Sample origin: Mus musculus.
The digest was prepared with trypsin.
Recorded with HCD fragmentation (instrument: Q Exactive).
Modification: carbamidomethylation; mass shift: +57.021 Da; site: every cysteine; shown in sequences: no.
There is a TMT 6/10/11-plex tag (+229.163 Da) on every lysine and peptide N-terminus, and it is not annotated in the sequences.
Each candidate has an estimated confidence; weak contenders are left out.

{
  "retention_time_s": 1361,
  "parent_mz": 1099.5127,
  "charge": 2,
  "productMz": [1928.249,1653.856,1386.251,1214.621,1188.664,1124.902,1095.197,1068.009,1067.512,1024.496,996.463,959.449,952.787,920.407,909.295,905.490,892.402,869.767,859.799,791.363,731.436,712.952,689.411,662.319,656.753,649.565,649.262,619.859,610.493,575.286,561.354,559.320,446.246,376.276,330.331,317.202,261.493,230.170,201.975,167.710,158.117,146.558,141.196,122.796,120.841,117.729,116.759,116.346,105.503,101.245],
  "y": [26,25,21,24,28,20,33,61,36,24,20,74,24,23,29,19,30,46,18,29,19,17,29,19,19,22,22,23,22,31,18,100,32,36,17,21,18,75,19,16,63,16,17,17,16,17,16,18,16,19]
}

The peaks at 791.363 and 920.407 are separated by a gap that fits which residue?
The interval measures 129.044 and matches glutamate (E), residue mass 129.043.

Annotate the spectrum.
y1 +K at 376.276, y3 +NA at 561.354, y4 +Q at 689.411, y6 +TD at 905.490, b1 +S at 317.202, b2 +E at 446.246, b3 +E at 575.286, b4 +S at 662.319, b5 +E at 791.363, b6 +E at 920.407, y9-64 at 1214.621, precursor-64(2+) at 1067.512, intact tag at 230.170, precursor-64(2+) iso1 at 1068.009

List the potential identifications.
SEESEEPM[+15.9949]ETDQNAK - 99%

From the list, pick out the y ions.
y1, y3, y4 and y6.

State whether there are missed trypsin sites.
Zero missed sites.

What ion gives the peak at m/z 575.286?
m/z 575.286 represents b3, namely the first 3 residues (SEE), charge 1+.